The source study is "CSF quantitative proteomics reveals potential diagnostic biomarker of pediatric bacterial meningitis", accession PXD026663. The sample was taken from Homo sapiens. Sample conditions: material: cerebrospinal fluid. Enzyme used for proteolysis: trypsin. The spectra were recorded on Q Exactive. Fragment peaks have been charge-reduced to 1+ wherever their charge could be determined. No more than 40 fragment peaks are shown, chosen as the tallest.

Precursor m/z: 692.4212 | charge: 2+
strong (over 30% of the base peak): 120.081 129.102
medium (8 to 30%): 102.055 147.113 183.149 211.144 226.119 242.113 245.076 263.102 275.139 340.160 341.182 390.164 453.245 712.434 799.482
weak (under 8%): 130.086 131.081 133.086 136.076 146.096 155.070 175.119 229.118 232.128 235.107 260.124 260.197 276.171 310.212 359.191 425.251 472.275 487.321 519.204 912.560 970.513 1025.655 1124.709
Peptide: [Carbamidomethyl]-TTVILPLAPFVR - very low
Neutral mass: 1382.828 Da
Assignments:
F immonium 120.08
a1 131.08
y1 175.12
internal-LP-CO 183.15
internal-LP 211.14
a2 232.13
b2-H2O 242.11
b2 260.12
b3-H2O 341.18
b3 359.19
b4 472.28
y7 799.48
y8 912.56
y9 1025.66
y10 1124.71